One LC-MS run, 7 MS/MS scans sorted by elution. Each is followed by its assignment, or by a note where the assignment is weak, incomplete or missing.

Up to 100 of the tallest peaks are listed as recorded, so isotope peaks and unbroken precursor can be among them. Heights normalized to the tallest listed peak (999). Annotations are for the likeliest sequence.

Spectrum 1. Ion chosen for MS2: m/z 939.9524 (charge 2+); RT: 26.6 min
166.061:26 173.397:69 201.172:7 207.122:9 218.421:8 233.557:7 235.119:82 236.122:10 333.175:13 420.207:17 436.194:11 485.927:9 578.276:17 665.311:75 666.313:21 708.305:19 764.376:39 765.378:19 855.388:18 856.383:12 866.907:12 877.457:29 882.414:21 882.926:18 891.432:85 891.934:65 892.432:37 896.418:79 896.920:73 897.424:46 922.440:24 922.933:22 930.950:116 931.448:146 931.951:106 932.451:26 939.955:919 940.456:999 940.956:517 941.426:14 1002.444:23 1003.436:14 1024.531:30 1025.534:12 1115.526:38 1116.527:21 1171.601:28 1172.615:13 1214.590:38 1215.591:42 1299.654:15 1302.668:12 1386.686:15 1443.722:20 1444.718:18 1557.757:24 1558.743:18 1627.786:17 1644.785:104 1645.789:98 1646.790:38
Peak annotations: 333.175 -> y(3)+ +GEK; 420.207 -> y(4)+ +S; 578.276 -> y(6)+ +GT; 665.311 -> y(7)+ +S; 764.376 -> y(8)+ +V; 877.457 -> y(9)+ +I; 1024.531 -> y(10)+ +F; 1171.601 -> y(11)+ +F; 1299.654 -> y(12)+ +Q; 1386.686 -> y(13)+ +S; 1443.722 -> y(14)+ +G; 1557.757 -> y(15)+ +N; 1644.785 -> y(16)+ +S; 891.432 -> y(17)++ +H; 235.119 -> b(2)+ +PH; 436.194 -> b(4)+ +SN; 708.305 -> b(7)+ +GSQ; 855.388 -> b(8)+ +F; 1002.444 -> b(9)+ +F; 1115.526 -> b(10)+ +I; 1214.590 -> b(11)+ +V; 866.907 -> b(17)++; 882.414 -> y(17)-H2O++; 207.122 -> a(2)+; 930.950 -> parent-H2O++; 931.448 -> parent-NH3++; 939.955 -> parent++; 236.122 -> b(2)+ M+1; 666.313 -> y(7)+ M+1; 765.378 -> y(8)+ M+1; 891.934 -> y(17)++ M+1; 892.432 -> y(17)++ M+2; 931.951 -> parent-NH3++ M+1; 932.451 -> parent-NH3++ M+2; 940.456 -> parent++ M+1; 940.956 -> parent++ M+2; 1025.534 -> y(10)+ M+1; 1116.527 -> b(10)+ M+1; 1172.615 -> y(11)+ M+1; 1215.591 -> b(11)+ M+1; 1444.718 -> y(14)+ M+1; 1645.789 -> y(16)+ M+1; 1646.790 -> y(16)+ M+2
Proposed peptide: PHSNGSQFFIVSGTSGEK 0.99
Chemical formula: C82H123N23O28 | Precursor mass error: -0.3 ppm | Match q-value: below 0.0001 | Neutral mass: 1877.890 Da

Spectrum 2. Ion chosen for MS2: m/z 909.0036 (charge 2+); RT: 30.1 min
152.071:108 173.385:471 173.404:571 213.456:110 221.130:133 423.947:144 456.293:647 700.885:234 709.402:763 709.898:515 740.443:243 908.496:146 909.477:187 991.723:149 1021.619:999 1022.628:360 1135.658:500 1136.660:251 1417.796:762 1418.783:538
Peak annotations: 456.293 -> y(4)+; 740.443 -> y(7)+ +NAV; 1021.619 -> y(10)+ +PAI; 1135.658 -> y(11)+ +N; 1417.796 -> y(14)+ +PGQ; 709.402 -> y(14)++; 700.885 -> y(14)-NH3++; 709.898 -> y(14)++ M+1; 1022.628 -> y(10)+ M+1; 1136.660 -> y(11)+ M+1
Proposed peptide: LAAGSPGQNPAINAVPAIR 0.90
Chemical formula: C79H133N25O24 | Precursor mass error: -1.6 ppm | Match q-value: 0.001 | Neutral mass: 1815.993 Da

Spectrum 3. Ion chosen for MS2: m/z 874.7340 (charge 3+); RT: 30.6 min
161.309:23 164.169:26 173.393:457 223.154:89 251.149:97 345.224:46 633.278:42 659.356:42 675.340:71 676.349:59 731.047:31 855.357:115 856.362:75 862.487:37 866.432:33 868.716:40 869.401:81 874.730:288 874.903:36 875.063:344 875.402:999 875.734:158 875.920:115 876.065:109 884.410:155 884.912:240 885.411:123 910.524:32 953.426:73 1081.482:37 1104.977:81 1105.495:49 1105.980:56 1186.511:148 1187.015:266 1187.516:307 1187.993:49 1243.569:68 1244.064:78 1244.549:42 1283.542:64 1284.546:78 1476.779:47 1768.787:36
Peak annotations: 345.224 -> y(3)+ +LGR; 675.340 -> y(7)+; 953.426 -> y(9)+ +YD; 1081.482 -> y(10)+ +Q; 1283.542 -> y(11)+ +W(ox); 884.410 -> y(16)++; 1104.977 -> y(19)++ +YYD; 1186.511 -> y(20)++ +Y; 251.149 -> b(2)+ +HL; 855.357 -> b(6)+; 633.278 -> y(11)-H2O++; 1187.015 -> b(20)-H2O++; 223.154 -> a(2)+; 868.716 -> parent-H2O+++; 874.730 -> parent+++; 676.349 -> y(7)+ M+1; 856.362 -> b(6)+ M+1; 875.063 -> parent+++ M+1; 875.402 -> parent+++ M+2; 875.734 -> parent+++ M+3; 884.912 -> y(16)++ M+1; 885.411 -> y(16)++ M+2; 1187.516 -> b(20)-H2O++ M+1; 1284.546 -> y(11)+ M+1
Proposed peptide: HLYYYDPTTGKW(ox)QYDGTGDLGR 0.40
Neutral mass: 2621.180 Da

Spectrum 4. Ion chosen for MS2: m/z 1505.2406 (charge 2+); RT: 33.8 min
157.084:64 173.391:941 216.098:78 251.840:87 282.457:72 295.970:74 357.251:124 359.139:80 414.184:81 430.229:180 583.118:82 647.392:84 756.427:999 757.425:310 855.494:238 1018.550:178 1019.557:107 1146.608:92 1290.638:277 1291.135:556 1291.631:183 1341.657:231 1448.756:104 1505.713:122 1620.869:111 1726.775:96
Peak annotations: 357.251 -> y(3)+ +PLK; 756.427 -> y(7)+; 855.494 -> y(8)+ +V; 1018.550 -> y(9)+ +Y; 1448.756 -> y(13)+; 1620.869 -> y(15)+ +TA; 1290.638 -> y(24)++; 216.098 -> b(2)+ +SQ; 430.229 -> b(4)+ +LT; 359.139 -> PTC(cam) internal; 757.425 -> y(7)+ M+1; 1019.557 -> y(9)+ M+1; 1291.135 -> y(24)++ M+1; 1291.631 -> y(24)++ M+2
Proposed peptide: SQLTPTC(cam)PTSTTNTASTLQ(deam)YVPSTNPLK 0.50; SQLTPTC(cam)PTSTTN(deam)TASTLQYVPSTNPLK 0.20
These differ only in where the modification sits.
Neutral mass: 3008.467 Da

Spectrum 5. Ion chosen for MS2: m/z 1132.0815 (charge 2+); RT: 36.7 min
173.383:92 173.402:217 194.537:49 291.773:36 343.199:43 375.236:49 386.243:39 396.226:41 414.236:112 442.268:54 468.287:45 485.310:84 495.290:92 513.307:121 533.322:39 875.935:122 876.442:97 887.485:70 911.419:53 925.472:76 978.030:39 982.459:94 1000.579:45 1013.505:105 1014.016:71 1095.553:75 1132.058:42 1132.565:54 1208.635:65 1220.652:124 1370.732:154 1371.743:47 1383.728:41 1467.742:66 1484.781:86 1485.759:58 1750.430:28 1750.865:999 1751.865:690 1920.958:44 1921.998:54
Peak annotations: 375.236 -> y(3)+ +SIR; 911.419 -> y(8)+; 982.459 -> y(9)+ +A; 1095.553 -> y(10)+ +I; 1208.635 -> y(11)+ +I; 1467.742 -> y(14)+ +STA; 1750.865 -> y(17)+ +PAD; 875.935 -> y(17)++; 925.472 -> y(18)++ +V; 1920.958 -> y(19)+ +A; 343.199 -> b(4)+; 414.236 -> b(5)+ +A; 513.307 -> b(6)+ +V; 396.226 -> b(5)-H2O+; 495.290 -> b(6)-H2O+; 386.243 -> a(5)+; 485.310 -> a(6)+; 876.442 -> y(17)++ M+1; 1751.865 -> y(17)+ M+1
Proposed peptide: ATGLAVPADSTAIIANYGSDSIR 0.90
Chemical formula: C97H159N27O35 | Precursor mass error: -0.3 ppm | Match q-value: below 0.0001 | Neutral mass: 2262.148 Da

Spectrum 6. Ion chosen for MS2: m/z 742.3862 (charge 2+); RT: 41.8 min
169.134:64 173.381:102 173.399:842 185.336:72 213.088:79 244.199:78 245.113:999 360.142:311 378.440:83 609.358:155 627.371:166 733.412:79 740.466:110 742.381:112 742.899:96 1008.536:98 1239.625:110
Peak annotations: 245.113 -> y(2)+ +PE; 360.142 -> y(3)+ +D; 627.371 -> b(6)+; 740.466 -> b(7)+ +I; 609.358 -> b(6)-H2O+; 1008.536 -> b(10)-NH3+; 742.381 -> parent++; 213.088 -> DP internal
Proposed peptide: LALSELINNGVDPE 0.90
Chemical formula: C64H106N16O24 | Precursor mass error: +0.8 ppm | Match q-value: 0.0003 | Neutral mass: 1482.758 Da

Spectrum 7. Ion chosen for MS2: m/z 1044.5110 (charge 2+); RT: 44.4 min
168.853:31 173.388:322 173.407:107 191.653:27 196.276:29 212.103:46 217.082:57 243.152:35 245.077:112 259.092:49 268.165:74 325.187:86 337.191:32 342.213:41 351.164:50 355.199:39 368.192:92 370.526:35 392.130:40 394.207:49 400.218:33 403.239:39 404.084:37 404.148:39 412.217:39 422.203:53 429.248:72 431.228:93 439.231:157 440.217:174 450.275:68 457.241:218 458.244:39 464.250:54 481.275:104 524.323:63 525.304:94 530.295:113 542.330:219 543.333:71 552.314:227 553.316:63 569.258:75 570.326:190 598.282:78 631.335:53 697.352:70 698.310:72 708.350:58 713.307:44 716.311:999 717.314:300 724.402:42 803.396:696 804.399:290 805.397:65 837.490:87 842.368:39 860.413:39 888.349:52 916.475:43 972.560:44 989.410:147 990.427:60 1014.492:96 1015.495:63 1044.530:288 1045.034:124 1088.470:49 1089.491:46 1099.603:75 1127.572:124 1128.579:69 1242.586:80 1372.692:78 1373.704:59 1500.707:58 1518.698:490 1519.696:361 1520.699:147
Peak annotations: 392.130 -> y(3)+ +DEE; 716.311 -> y(7)+; 888.349 -> y(9)+ +GD; 989.410 -> y(10)+ +T; 1088.470 -> y(11)+ +V; 1518.698 -> y(15)+; 400.218 -> b(5)+; 457.241 -> b(6)+ +G; 570.326 -> b(7)+ +I; 724.402 -> b(9)+ +PG; 837.490 -> b(10)+ +L; 1099.603 -> b(12)+ +YV; 1372.692 -> b(15)+ +TGD; 259.092 -> y(2)-H2O+; 698.310 -> y(7)-H2O+; 1500.707 -> y(15)-H2O+; 439.231 -> b(6)-H2O+; 552.314 -> b(7)-H2O+; 429.248 -> a(6)+; 542.330 -> a(7)+; 212.103 -> PGG internal; 217.082 -> DE-CO internal; 245.077 -> DE internal; 268.165 -> GIP internal; 325.187 -> GIPG internal; 431.228 -> PGLY internal; 440.217 -> PGGID internal; 530.295 -> PGLYV internal; 569.258 -> PGGIDE internal; 458.244 -> b(6)+ M+1; 543.333 -> a(7)+ M+1; 553.316 -> b(7)-H2O+ M+1; 717.314 -> y(7)+ M+1; 1373.704 -> b(15)+ M+1; 1519.696 -> y(15)+ M+1; 1520.699 -> y(15)+ M+2
Proposed peptide: AGASLGIPGLYVTGDPGGIDEE 0.90
Chemical formula: C91H142N22O34 | Precursor mass error: +0.8 ppm | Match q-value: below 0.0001 | Neutral mass: 2087.007 Da

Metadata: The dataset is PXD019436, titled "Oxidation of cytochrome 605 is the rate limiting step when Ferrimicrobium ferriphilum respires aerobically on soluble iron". The sample derives from Ferrimicrobium acidiphilum DSM 19497. Conditions of this sample: run type: fraction series; strain: DSM 19497; material: cells; fraction: basic reverse phase fraction 10. The proteins had been digested by trypsin. Instrument: Orbitrap Fusion, HCD.